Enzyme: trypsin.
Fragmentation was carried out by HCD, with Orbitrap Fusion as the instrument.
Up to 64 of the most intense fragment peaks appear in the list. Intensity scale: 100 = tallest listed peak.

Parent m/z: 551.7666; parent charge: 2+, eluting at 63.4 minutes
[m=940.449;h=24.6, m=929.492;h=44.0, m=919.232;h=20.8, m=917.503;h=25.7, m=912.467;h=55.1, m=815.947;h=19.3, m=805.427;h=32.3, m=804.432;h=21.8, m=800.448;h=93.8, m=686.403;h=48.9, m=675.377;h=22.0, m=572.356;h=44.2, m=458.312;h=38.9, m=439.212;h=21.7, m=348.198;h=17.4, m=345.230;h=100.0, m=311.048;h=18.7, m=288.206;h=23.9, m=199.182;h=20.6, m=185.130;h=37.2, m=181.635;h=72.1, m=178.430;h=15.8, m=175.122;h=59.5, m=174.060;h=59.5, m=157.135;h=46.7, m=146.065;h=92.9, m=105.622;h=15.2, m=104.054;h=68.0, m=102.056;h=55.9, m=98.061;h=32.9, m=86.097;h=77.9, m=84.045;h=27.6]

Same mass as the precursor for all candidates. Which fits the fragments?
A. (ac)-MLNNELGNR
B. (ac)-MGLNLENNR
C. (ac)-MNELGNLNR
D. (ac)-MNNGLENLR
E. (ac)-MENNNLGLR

(E)

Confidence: very strong, 99%
Fragment annotation: 84.045 -> imm. E-H2O | 86.097 -> imm. L/I | 102.056 -> imm. E | 104.054 -> imm. M | 146.065 -> a1 | 174.060 -> b1 | 175.122 -> y1 | 288.206 -> y2 | 345.230 -> y3 | 458.312 -> y4 | 572.356 -> y5 | 686.403 -> y6 | 800.448 -> y7 | 912.467 -> y8-NH3 | 929.492 -> y8